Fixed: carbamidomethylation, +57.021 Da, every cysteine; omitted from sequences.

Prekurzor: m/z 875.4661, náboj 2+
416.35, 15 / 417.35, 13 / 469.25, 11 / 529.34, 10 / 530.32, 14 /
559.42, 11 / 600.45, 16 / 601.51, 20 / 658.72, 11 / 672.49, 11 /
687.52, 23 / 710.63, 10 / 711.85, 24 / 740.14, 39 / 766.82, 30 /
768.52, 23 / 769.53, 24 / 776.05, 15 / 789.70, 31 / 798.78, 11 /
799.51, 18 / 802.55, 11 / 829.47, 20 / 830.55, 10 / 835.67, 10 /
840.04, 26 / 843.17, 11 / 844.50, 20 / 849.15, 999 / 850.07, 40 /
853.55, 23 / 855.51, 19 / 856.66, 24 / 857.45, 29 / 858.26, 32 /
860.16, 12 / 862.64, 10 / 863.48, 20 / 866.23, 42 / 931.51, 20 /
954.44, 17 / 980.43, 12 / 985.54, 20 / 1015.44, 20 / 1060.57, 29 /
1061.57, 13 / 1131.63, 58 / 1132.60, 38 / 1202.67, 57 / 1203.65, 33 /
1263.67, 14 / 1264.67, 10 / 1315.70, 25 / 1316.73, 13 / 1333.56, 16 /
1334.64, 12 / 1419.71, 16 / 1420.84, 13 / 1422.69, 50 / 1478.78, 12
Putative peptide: TAVYLAAEEDKLDALK
Assignment confidence: firm
Modifications: none
Formula: C78H128N18O27
Theoretical neutral mass: 1748.9196 Da
Explained intensity: 18%
Backbone bonds with an ion: 9 of 15
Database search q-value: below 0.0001
Residues whose order the peaks leave open: T1-A2, E9-D10, L12-K16
Explained peaks: 559.42 = y(5); 601.51 = b(6)-H2O; 687.52 = y(6); 740.14 = y(13)²⁺; 789.70 = y(14)²⁺; 931.51 = y(8); 1060.57 = y(9); 1061.57 = y(9) isotope; 1131.63 = y(10); 1132.60 = y(10) isotope; 1202.67 = y(11); 1203.65 = y(11) isotope; 1315.70 = y(12); 1316.73 = y(12) isotope

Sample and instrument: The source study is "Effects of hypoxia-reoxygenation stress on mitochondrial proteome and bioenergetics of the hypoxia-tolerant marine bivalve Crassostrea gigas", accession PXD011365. The sample is from Magallana gigas. Sample details: material: gill mitochondria; extract: phosphoprotein-enriched mitochondrial proteins. Digestion protease: trypsin. MS2 resolution: low (0.5 m/z tolerance).